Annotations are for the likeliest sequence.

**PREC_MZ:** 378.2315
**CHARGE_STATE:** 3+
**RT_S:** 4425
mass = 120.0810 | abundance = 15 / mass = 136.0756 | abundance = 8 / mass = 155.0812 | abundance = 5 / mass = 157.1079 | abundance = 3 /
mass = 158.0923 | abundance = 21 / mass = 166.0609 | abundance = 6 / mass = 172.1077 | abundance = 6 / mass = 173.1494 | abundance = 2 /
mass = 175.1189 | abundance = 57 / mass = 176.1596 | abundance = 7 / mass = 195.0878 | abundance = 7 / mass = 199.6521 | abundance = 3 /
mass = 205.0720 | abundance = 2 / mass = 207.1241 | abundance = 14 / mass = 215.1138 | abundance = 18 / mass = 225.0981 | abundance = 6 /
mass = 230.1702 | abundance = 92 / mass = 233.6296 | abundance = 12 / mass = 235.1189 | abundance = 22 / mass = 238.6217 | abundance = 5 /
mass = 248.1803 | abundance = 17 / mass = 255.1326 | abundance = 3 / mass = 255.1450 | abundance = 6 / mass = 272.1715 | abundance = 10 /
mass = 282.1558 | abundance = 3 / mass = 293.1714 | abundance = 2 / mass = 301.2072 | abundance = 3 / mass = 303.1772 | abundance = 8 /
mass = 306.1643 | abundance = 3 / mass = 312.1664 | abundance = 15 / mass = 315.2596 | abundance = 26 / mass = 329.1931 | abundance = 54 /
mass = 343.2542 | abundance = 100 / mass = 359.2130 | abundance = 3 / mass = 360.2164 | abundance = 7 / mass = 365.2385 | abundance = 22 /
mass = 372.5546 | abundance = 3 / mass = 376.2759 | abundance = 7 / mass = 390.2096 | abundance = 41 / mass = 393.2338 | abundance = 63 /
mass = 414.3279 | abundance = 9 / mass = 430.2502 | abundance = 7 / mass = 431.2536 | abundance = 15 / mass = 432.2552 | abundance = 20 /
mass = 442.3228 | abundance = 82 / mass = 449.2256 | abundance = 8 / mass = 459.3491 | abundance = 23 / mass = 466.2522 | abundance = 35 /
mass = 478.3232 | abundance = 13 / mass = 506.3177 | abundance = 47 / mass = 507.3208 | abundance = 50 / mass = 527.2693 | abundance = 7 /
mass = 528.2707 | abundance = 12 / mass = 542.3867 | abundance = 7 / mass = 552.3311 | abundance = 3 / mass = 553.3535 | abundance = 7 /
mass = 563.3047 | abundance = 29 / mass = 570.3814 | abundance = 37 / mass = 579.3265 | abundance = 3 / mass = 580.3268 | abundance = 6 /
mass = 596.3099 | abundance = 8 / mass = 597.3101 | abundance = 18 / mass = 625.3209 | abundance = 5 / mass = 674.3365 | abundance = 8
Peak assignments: 175.1189 y1 | 272.1715 y2 | 329.1931 y3 | 466.2522 y4 | 233.6296 y4^2 | 563.3047 y5 | 282.1558 y5^2 | 343.2542 b1 | 442.3228 b2 | 570.3814 b3 | 157.1079 y1-H2O | 158.0923 y1-NH3 | 255.1450 y2-NH3 | 312.1664 y3-NH3 | 449.2256 y4-NH3 | 674.3365 y6-NH3 | 553.3535 b3-NH3 | 315.2596 a1 | 414.3279 a2 | 542.3867 a3 | 372.5546 precursor-NH3^3 | 155.0812 int GP | 195.0878 int HG | 207.1241 int PH-CO | 235.1189 int PH | 230.1702 tag ion
Interpretation: [TMT6plex]-LVQPHGPR
Confidence in the match: high, 99%
Elemental formula: C48[13C]4H86N15[15N]O12
Monoisotopic mass: 1131.6716 Da
Precursor mass error: +1.0 ppm
Intensity explained: 58%
Source protein: Diamine oxidase [copper-containing] (AOC1, P19801)
Protein positions: 302-309

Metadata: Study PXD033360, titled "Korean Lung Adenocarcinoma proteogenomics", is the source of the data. Sample: Homo sapiens. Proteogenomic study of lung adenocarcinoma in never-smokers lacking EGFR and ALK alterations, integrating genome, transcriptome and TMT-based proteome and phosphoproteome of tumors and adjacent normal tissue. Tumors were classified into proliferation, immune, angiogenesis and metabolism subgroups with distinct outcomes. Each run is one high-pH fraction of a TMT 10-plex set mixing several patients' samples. The peptides come from proteins digested with trypsin. Fragment spectra were generated by HCD and measured on Q Exactive.